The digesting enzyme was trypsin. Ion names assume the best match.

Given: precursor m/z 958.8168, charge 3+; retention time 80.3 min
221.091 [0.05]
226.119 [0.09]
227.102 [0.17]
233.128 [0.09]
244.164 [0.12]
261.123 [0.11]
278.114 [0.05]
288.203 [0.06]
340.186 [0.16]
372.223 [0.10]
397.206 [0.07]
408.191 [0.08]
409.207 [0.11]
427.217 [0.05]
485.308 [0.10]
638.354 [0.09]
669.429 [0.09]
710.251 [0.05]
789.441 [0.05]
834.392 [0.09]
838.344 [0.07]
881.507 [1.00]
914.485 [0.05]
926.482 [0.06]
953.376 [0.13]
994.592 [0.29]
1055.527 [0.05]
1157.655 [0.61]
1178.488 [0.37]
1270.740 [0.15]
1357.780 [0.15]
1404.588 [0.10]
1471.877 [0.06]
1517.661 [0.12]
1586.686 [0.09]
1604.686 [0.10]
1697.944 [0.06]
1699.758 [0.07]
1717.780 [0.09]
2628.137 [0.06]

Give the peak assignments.
244.164 = y2 +PK | 372.223 = y4 +GA | 485.308 = y5 +I | 669.429 = y7 +AI | 881.507 = y9 +PD | 994.592 = y10 +L | 1157.655 = y11 +Y | 1270.740 = y12 +I | 1357.780 = y13 +S | 710.251 = b6 | 838.344 = b7 +K | 953.376 = b8 +D | 1178.488 = b10 +PQ | 1404.588 = b12 +PE | 1517.661 = b13 +L | 1604.686 = b14 +S | 1717.780 = b15 +I | 1586.686 = b14-H2O | 1699.758 = b15-H2O | 226.119 = internal PQ | 227.102 = internal PE | 340.186 = internal PEL | 397.206 = internal LPDA | 427.217 = internal PELS

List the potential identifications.
DNDPMHKDPQPELSIYLPDAIIGAPK (confidence 99%)

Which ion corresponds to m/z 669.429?
The ion at m/z 669.429 is y7, corresponding to the last 7 residues (AIIGAPK), charge 1+.

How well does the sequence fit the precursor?
The calculated m/z equals 958.8163; accordingly, the error equals +0.6 ppm.